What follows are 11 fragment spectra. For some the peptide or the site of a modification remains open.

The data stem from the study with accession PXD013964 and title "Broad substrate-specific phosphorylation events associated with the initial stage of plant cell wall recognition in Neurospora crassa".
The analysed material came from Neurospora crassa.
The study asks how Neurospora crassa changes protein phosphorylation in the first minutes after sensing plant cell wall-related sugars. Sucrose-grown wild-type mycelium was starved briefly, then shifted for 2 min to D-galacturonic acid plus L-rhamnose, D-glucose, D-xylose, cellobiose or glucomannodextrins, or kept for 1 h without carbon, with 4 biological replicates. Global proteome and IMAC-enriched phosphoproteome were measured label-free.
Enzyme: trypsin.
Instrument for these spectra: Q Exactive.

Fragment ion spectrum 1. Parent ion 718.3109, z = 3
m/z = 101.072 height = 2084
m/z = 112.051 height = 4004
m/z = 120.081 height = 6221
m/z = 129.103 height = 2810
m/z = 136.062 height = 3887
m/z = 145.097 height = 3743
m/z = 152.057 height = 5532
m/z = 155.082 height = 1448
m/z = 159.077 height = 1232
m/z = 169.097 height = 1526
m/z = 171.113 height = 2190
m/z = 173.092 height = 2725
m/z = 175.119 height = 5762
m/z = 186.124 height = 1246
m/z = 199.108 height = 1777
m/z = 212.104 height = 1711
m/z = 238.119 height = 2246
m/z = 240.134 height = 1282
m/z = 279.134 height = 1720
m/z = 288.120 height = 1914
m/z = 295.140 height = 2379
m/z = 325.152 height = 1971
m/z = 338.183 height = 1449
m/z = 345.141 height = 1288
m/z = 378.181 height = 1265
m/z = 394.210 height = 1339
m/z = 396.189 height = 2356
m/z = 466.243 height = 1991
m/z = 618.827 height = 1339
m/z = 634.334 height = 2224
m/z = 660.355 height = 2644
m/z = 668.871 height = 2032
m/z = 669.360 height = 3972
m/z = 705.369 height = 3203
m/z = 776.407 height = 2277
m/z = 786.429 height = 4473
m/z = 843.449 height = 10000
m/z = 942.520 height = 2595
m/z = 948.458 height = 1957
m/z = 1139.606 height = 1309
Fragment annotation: 175.119 is y1; 338.183 is y2; 466.243 is y3; 173.092 is b2; 288.120 is b3; 634.334 is y5-98; 705.369 is y6-98; 776.407 is y7-98; 948.458 is y9-98; 155.082 is b2-18; 145.097 is a2; 345.141 is internal QTD; 101.072 is Imm-Q; 120.081 is Imm-F
Best match: TADAGVQTDFTGDAAS(+79.97)VQYR
Match confidence: probable
From protein: histidine kinase (NCU01823, Q7RWB9)
Neutral mass: 2151.911 Da
Stretches of unproven order: T1-A2, A4-V17

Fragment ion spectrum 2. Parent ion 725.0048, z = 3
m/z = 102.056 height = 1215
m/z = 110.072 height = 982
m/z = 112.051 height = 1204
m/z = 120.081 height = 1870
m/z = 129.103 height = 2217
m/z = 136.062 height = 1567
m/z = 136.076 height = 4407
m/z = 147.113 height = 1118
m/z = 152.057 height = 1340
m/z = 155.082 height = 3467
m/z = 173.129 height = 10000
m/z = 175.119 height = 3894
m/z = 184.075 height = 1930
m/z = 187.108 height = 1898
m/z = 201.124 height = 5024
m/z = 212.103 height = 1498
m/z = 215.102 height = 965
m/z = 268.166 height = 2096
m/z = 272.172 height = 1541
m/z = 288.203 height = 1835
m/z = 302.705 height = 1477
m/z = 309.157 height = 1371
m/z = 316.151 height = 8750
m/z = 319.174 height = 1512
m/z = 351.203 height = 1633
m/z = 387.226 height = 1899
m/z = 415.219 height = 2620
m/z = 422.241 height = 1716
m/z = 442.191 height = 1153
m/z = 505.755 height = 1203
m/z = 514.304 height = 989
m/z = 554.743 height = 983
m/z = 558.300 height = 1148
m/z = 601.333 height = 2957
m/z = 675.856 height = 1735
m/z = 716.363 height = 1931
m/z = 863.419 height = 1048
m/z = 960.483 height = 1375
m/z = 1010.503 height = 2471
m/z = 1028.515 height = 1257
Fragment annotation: 175.119 is y1; 319.174 is y3; 201.124 is b2; 316.151 is b3; 415.219 is b4; 558.300 is y6-98; 554.743 is y11-98^2+; 173.129 is a2; 387.226 is a4; 268.166 is internal IPG
Best match: SLDVIPGLTAPNST(+79.97)AGS(+79.97)ISGR
Match confidence: outside chance
Close rivals: SLDVIPGLTAPNS(+79.97)TAGS(+79.97)ISGR, outside chance; SLDVIPGLT(+79.97)APNSTAGS(+79.97)ISGR, outside chance
The site of the modification is ambiguous.
Neutral mass: 2171.993 Da

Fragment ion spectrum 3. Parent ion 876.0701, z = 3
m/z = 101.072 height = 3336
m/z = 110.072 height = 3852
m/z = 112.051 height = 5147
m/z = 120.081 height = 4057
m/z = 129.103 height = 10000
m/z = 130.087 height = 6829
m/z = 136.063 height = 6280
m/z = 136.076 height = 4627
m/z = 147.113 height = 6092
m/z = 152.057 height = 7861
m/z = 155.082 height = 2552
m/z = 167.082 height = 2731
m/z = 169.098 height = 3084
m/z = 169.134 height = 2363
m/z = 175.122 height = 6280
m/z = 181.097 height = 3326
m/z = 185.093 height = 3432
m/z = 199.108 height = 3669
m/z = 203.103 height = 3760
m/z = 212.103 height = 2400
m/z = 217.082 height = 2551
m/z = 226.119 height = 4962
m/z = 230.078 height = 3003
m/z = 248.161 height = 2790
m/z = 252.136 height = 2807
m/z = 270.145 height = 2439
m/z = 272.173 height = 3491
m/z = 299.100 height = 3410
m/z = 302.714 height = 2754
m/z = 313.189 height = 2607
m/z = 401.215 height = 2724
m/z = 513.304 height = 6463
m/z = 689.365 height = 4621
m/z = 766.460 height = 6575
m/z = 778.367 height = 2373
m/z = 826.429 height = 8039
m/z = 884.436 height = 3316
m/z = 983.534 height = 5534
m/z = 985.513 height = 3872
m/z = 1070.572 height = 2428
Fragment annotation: 147.113 is y1; 248.161 is y2; 513.304 is y5; 766.460 is y7; 203.103 is b2; 129.103 is y1-18; 130.087 is y1-17; 185.093 is b2-18; 252.136 is internal PAT-18; 270.145 is internal PAT
Best match: TTNDSVLTDTGDDLSGST(+79.97)PRPPATK
Match confidence: outside chance
Close rivals: TTNDSVLTDTGDDLS(+79.97)GSTPRPPATK, outside chance; TTNDSVLTDTGDDLSGS(+79.97)TPRPPATK, outside chance; TTNDS(+79.97)VLTDTGDDLSGSTPRPPATK, outside chance
The site of the modification is ambiguous.
Neutral mass: 2625.188 Da

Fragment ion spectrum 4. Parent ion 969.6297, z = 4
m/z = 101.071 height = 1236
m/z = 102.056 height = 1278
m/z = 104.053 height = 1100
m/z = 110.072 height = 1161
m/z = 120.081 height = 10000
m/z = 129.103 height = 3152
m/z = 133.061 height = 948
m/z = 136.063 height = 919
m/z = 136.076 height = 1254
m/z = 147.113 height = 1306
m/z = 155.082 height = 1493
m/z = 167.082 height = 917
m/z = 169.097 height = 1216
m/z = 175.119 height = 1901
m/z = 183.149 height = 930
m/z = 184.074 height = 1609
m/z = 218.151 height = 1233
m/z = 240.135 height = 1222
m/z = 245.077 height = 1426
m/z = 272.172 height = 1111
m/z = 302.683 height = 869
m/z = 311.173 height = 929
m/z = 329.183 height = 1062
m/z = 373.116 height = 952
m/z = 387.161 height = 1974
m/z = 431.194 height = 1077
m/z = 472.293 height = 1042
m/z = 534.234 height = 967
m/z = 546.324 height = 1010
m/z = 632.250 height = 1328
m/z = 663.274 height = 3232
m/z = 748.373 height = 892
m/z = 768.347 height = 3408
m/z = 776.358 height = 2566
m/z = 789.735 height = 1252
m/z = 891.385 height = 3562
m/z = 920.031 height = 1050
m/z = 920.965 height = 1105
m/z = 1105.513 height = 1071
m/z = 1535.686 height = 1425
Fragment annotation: 147.113 is y1; 218.151 is y2; 546.324 is y5; 1535.686 is y14; 768.347 is y14^2+; 387.161 is b3; 534.234 is b4; 663.274 is b5; 776.358 is b6; 891.385 is b7; 129.103 is y1-18; 329.183 is y3-18; 632.250 is b11-98^2+; 155.082 is internal PG; 245.077 is internal DE; 431.194 is internal PGFE; 101.071 is Imm-Q; 102.056 is Imm-E; 104.053 is Imm-M; 120.081 is Imm-F
Best match: RDDFELDMS(+79.97)GDEFQDDDETPGFEAEDEDAKEAK
Match confidence: favoured
Close rivals: RDDFELDMSGDEFQDDDET(+79.97)PGFEAEDEDAKEAK, outside chance
The site of the modification is ambiguous.
From protein: Uncharacterized protein (NCU04363, Q7RWR7)
Neutral mass: 3874.490 Da

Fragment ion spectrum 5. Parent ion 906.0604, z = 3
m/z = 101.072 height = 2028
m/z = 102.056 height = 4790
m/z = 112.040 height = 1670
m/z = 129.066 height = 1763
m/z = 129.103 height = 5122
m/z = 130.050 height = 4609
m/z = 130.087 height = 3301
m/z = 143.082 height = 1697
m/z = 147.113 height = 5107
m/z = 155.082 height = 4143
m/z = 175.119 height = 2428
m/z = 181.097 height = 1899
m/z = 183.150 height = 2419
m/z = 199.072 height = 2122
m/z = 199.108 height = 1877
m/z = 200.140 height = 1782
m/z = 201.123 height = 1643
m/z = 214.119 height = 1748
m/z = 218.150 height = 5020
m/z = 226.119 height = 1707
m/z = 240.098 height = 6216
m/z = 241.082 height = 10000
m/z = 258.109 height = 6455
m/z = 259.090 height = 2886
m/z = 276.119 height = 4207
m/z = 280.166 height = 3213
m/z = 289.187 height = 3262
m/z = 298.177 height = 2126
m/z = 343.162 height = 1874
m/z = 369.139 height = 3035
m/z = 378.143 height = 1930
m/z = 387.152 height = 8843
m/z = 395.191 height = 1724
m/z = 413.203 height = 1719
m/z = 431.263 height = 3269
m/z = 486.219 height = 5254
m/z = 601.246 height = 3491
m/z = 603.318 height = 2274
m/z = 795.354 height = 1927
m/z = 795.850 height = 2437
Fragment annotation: 147.113 is y1; 218.150 is y2; 289.187 is y3; 431.263 is y5; 129.103 is y1-18; 130.087 is y1-17; 200.140 is y2-18; 201.123 is y2-17; 199.072 is b2-18; 101.072 is Imm-Q; 102.056 is Imm-E
Best match: SEQVDLTTIPIS(+79.97)PEGGNT(+79.97)NGDAAAAK
Match confidence: outside chance
Close rivals: S(+79.97)EQVDLTTIPISPEGGNT(+79.97)NGDAAAAK, outside chance; S(+79.97)EQVDLTTIPIS(+79.97)PEGGNTNGDAAAAK, outside chance; SEQVDLTT(+79.97)IPISPEGGNT(+79.97)NGDAAAAK, outside chance
The site of the modification is ambiguous.
Neutral mass: 2715.159 Da

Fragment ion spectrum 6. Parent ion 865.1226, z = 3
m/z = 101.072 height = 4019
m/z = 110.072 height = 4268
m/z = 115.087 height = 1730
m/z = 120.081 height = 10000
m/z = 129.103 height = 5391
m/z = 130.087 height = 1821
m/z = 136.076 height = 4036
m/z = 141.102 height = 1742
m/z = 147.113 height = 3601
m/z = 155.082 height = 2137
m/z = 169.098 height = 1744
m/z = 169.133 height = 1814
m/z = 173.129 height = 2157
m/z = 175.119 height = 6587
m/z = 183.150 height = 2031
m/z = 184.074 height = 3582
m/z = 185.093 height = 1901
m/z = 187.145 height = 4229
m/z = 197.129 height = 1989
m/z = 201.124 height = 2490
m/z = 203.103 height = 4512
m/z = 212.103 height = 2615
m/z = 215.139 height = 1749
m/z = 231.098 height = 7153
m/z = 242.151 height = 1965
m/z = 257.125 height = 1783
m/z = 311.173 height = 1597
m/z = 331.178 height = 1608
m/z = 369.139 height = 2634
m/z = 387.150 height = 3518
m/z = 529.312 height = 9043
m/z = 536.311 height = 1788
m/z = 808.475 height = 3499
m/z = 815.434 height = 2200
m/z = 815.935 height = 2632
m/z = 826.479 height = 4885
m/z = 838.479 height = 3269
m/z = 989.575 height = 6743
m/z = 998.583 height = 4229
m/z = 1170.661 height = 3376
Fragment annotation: 175.119 is y1; 529.312 is y5; 826.479 is y8; 998.583 is y19^2+; 231.098 is b2; 808.475 is y8-18; 989.575 is y19-18^2+; 387.150 is b4-98; 203.103 is a2; 311.173 is internal NVP; 110.072 is Imm-H
Best match: TES(+79.97)SLPGHLRPSVINVPVTPGISR
Match confidence: uncertain
Close rivals: TESS(+79.97)LPGHLRPSVINVPVTPGISR, outside chance; TESSLPGHLRPS(+79.97)VINVPVTPGISR, outside chance
The site of the modification is ambiguous.
From protein: Trehalose-phosphatase (NCU05041, Q7RX47)
Neutral mass: 2592.346 Da

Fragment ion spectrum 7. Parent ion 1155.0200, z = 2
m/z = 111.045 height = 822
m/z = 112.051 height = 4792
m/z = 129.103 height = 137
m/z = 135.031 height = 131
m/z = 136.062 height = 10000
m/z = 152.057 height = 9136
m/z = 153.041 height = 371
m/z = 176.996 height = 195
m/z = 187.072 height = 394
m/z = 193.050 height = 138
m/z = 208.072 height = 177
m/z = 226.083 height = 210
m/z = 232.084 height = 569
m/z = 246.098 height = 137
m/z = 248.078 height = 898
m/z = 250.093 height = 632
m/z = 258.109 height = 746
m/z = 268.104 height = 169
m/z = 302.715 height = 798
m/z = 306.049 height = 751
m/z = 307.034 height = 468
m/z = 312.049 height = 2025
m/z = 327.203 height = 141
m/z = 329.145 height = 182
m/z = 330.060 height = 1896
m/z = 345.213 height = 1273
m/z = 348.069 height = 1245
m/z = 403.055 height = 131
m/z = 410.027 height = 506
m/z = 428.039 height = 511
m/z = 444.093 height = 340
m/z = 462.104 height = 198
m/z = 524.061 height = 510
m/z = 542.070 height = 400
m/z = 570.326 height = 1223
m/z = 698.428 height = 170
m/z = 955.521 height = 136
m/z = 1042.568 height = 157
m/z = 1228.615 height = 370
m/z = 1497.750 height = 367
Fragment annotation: 345.213 is y3; 570.326 is y5; 698.428 is y6; 955.521 is y9; 1042.568 is y10; 1228.615 is y12; 1497.750 is y15; 187.072 is b2; 258.109 is b3; 329.145 is b4; 129.103 is y1-18; 327.203 is y3-18
Best match: DAAASGTAS(+79.97)PATGESGEAKPQPTK
Match confidence: uncertain
Close rivals: DAAAS(+79.97)GTASPATGESGEAKPQPTK, outside chance; DAAASGT(+79.97)ASPATGESGEAKPQPTK, outside chance
The site of the modification is ambiguous.
From protein: Ribosome maturation protein SDO1 (NCU00476, Q7RXW9)
Neutral mass: 2308.025 Da

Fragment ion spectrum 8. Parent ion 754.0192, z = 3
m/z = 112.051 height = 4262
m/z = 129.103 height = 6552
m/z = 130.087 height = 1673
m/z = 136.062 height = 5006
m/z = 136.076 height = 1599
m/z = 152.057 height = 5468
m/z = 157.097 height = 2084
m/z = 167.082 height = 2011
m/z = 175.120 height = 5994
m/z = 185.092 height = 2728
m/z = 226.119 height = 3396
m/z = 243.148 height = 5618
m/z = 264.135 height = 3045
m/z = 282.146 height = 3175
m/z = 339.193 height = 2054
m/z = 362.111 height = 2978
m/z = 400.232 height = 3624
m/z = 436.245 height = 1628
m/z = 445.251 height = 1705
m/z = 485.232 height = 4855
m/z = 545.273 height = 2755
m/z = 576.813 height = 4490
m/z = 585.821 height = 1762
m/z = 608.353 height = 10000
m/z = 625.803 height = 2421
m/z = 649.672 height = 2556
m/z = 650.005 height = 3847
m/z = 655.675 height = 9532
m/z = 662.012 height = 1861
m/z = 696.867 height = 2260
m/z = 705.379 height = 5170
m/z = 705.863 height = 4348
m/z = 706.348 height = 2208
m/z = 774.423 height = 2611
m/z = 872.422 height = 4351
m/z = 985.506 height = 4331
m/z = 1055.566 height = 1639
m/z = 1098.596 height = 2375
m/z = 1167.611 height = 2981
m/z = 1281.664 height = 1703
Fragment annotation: 175.120 is y1; 608.353 is y6; 485.232 is y9^2+; 625.803 is y12^2+; 339.193 is y7-98^2+; 774.423 is y8-98; 436.245 is y9-98^2+; 1055.566 is y11-98; 576.813 is y12-98^2+; 185.092 is b2-18; 264.135 is internal PPS-18; 282.146 is internal PPS; 362.111 is internal PPS(+79.97)
Best match: TTSSMSISSQPPSPPS(+79.97)PPPAAR
Match confidence: probable
From protein: Sugar isomerase (NCU10063, Q7S049)
Neutral mass: 2259.036 Da
Stretches of unproven order: T1-Q10, P11-S13, P14-S16, P17-A21

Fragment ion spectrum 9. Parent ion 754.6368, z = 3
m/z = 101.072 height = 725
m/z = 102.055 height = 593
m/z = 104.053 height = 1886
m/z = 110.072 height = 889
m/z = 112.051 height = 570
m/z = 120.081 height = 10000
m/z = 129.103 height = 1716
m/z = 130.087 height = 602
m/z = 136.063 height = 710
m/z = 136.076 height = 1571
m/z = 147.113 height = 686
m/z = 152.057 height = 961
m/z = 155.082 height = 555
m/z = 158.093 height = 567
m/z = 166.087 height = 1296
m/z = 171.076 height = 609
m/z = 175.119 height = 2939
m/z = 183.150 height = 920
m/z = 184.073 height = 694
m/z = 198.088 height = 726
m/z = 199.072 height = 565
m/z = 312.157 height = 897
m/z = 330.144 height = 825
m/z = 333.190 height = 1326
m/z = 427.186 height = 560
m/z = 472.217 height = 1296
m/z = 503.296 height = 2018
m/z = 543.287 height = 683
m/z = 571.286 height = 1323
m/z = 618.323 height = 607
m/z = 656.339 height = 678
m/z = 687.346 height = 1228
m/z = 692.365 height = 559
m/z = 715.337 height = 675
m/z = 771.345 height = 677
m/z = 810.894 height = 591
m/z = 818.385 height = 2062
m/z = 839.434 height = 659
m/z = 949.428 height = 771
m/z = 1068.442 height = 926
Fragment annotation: 175.119 is y1; 333.190 is y3; 503.296 is y5; 618.323 is y6; 312.157 is b3; 1068.442 is b11; 158.093 is y1-17; 687.346 is y7-98; 818.385 is y8-98; 949.428 is y9-98; 104.053 is Imm-M; 110.072 is Imm-H; 120.081 is Imm-F
Best match: (+42.01)-ATPMAHSSDAGFMMS(+79.97)DGIASR
Match confidence: probable
From protein: DNA replication licensing factor MCM6 (NCU05194, Q7S9D8)
Neutral mass: 2260.889 Da
Stretches of unproven order: A1-P3, M4-G11, F12-S15, G17-I18, A19-S20

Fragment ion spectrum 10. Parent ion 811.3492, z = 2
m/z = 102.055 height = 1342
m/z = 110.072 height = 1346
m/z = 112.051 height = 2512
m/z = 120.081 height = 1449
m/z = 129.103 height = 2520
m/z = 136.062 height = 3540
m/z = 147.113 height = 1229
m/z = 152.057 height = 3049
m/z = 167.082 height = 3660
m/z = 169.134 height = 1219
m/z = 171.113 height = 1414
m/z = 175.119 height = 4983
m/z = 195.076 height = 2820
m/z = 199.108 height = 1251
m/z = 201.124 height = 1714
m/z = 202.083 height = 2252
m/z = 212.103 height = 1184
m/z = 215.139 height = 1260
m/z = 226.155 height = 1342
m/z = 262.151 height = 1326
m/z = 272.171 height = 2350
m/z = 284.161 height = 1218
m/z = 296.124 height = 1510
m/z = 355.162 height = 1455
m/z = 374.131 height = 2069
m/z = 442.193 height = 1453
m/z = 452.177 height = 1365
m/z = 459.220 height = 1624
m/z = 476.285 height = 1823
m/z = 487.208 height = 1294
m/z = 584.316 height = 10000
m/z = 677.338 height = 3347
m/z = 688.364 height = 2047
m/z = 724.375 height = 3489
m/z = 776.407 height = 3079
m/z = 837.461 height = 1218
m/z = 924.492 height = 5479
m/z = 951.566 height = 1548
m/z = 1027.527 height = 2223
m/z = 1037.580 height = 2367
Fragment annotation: 175.119 is y1; 272.171 is y2; 677.338 is y6; 776.407 is y7; 201.124 is b2; 120.081 is Imm-F
Best match: ISPTS(+79.97)S(+79.97)IVSGFNPR
Match confidence: outside chance
Close rivals: IS(+79.97)PTSS(+79.97)IVSGFNPR, outside chance; ISPT(+79.97)S(+79.97)SIVSGFNPR, outside chance; ISPT(+79.97)SS(+79.97)IVSGFNPR, outside chance
The site of the modification is ambiguous.
Neutral mass: 1620.684 Da

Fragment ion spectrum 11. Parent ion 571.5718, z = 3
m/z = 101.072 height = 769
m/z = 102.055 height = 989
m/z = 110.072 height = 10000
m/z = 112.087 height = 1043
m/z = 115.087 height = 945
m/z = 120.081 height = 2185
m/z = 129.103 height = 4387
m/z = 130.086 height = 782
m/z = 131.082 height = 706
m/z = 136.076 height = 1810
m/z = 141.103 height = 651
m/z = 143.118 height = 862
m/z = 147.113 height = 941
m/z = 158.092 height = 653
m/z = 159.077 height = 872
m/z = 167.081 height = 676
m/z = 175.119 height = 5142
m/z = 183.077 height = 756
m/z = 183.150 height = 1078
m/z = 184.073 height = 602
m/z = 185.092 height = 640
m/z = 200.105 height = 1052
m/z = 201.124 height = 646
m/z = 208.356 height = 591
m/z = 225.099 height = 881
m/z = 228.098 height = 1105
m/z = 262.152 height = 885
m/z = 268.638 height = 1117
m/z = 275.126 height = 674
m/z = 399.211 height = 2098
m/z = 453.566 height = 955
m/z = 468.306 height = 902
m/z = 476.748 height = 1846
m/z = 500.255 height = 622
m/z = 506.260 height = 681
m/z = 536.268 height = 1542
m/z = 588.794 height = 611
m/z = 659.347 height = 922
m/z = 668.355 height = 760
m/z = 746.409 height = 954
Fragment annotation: 175.119 is y1; 262.152 is y2; 399.211 is y3; 200.105 is y3^2+; 536.268 is y4; 268.638 is y4^2+; 746.409 is y6; 159.077 is b2; 158.092 is y1-17; 476.748 is y8-98^2+; 588.794 is y10-98^2+; 228.098 is b3-98; 131.082 is a2; 201.124 is internal LS; 225.099 is internal SH; 275.126 is internal HH; 110.072 is Imm-H; 112.087 is Imm-R-17
Best match: TGS(+79.97)LSHHS(+79.97)PLHHSR
Match confidence: probable
Close rivals: TGSLS(+79.97)HHS(+79.97)PLHHSR, outside chance
The site of the modification is ambiguous.
From protein: PHD transcription factor (NCU01238, Q1K818)
Neutral mass: 1711.694 Da
Stretches of unproven order: T1-G2, S3-S8, P9-L10